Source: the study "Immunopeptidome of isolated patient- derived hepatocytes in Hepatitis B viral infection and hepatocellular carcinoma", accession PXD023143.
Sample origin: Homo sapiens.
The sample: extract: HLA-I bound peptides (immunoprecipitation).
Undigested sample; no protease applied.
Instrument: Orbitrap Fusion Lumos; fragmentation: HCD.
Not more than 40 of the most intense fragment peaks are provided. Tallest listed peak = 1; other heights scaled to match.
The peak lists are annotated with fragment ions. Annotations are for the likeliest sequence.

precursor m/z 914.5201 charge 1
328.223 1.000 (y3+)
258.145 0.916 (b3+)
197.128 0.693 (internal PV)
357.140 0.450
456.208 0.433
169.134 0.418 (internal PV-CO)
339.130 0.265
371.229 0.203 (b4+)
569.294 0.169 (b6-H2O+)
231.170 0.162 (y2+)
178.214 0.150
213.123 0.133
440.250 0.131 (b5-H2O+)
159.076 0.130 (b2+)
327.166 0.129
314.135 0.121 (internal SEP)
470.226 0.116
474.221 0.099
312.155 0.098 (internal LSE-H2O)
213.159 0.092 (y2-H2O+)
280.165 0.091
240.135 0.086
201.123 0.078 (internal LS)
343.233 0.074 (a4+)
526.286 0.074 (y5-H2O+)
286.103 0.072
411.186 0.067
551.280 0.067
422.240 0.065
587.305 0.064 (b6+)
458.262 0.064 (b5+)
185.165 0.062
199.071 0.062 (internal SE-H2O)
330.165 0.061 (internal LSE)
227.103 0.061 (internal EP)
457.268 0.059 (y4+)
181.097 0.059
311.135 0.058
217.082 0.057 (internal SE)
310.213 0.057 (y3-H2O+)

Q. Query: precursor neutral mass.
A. The value is 913.513 Da, the product of (m/z − 1.00728) and 1.

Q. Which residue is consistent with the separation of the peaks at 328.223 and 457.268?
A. Between the peaks lies a gap of 129.045, matching glutamate (E), for which the residue mass is 129.043.

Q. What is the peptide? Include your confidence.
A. SAVLSEPVL (confident, 99%)

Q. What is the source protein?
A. Oxaloacetate tautomerase FAHD1, mitochondrial (FAHD1, Q6P587), residues 33 to 41.

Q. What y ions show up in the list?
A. y2, y3 and y4.

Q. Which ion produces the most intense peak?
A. It is y3+ at m/z 328.223: the last 3 residues (PVL), charge 1+.